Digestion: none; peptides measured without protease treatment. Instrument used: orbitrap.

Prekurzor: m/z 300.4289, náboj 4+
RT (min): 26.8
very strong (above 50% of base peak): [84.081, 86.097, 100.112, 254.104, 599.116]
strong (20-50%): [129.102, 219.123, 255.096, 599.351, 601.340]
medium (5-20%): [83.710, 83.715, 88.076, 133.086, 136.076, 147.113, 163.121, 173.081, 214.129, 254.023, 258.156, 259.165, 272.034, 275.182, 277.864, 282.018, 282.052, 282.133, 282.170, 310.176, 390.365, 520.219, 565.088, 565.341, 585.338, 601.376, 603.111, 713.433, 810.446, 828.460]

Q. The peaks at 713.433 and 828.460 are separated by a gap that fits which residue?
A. gap=115.027; residue=aspartate (D); residue mass=115.027

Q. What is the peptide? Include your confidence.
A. RTIDKKFYK
Assignment confidence: very strong

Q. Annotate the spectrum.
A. [(147.113, "y1"), (310.176, "y2"), (585.338, "y4"), (713.433, "y5"), (828.460, "y6"), (258.156, "b2"), (129.102, "y1-H2O"), (810.446, "y6-H2O"), (84.081, "Imm-K-NH3"), (86.097, "Imm-L/I"), (136.076, "Imm-Y")]

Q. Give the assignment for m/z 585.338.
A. m/z 585.338 is y4: the last 4 residues (KFYK), charge 1+.

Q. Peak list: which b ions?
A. b2.

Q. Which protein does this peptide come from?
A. WASH complex subunit 4 (WASHC4, Q2M389), residues 330 to 338.

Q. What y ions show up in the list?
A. y1, y2, y4, y5 and y6.